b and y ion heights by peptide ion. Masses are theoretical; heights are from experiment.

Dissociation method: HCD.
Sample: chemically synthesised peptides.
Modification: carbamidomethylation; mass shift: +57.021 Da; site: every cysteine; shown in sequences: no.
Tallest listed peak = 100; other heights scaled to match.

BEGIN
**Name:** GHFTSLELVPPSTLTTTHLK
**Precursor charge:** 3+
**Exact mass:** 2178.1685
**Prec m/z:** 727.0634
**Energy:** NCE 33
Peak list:
147.113/13.51 y(1)
195.088/5.04 b(2)
260.197/6.99 y(2)
342.156/4.63 b(3)
397.256/3.94 y(3)
443.204/2.32 b(4)
530.236/3.49 b(5)
549.811/13.22 y(10)^2+
598.338/100.00 y(11)^2+
599.351/23.79 y(5)
643.320/8.31 b(6)
700.399/7.59 y(6)
772.362/45.00 b(7)
813.483/2.73 y(7)
885.446/39.72 b(8)
914.531/4.71 y(8)
984.515/19.57 b(9)
1001.563/8.78 y(9)
1098.615/29.64 y(10)
1195.668/48.58 y(11)
END

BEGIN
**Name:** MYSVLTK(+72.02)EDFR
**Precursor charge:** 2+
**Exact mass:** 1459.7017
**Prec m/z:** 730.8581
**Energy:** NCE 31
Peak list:
175.119/100.00 y(1)
295.111/19.20 b(2)
322.187/34.20 y(2)
382.143/23.23 b(3)
434.214/18.43 y(6)^2+
437.214/6.67 y(3)
490.756/3.62 y(7)^2+
566.257/9.09 y(4)
766.373/30.96 y(5)
867.421/43.70 y(6)
980.505/62.40 y(7)
1079.573/17.31 y(8)
1166.605/39.92 y(9)
1286.597/4.74 b(10)
END

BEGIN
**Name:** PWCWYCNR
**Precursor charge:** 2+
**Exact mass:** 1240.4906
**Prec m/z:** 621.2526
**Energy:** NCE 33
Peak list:
175.119/12.13 y(1)
284.139/30.69 b(2)
289.162/6.96 y(2)
444.170/10.85 b(3)
449.193/9.86 y(3)
479.687/1.64 y(6)^2+
572.726/2.08 y(7)^2+
612.256/32.23 y(4)
630.249/1.32 b(4)
798.335/40.77 y(5)
958.366/100.00 y(6)
1144.445/37.52 y(7)
END

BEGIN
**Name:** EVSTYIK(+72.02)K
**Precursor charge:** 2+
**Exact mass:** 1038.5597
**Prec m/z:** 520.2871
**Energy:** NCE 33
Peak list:
147.113/21.11 y(1)
229.118/14.07 b(2)
312.192/4.90 y(4)^2+
347.229/100.00 y(2)
460.313/42.14 y(3)
623.376/48.22 y(4)
724.424/20.21 y(5)
811.456/40.72 y(6)
END

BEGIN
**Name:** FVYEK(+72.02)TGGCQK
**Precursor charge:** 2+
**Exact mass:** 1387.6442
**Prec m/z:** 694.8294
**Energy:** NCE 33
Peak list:
147.113/36.28 y(1)
247.144/100.00 b(2)
275.171/38.60 y(2)
410.207/19.84 b(3)
492.223/16.48 y(4)
539.250/4.53 b(4)
549.245/27.91 y(5)
END

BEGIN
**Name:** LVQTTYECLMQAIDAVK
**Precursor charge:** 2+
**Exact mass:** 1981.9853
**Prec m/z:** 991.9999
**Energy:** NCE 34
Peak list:
147.113/100.00 y(1)
213.160/61.91 b(2)
317.218/31.88 y(3)
341.218/37.72 b(3)
432.245/75.44 y(4)
442.266/46.00 b(4)
545.329/34.84 y(5)
616.366/56.10 y(6)
744.425/27.20 y(7)
875.466/57.62 y(8)
988.550/67.38 y(9)
1148.580/52.15 y(10)
1277.623/65.09 y(11)
1440.686/51.90 y(12)
1642.781/44.07 y(14)
END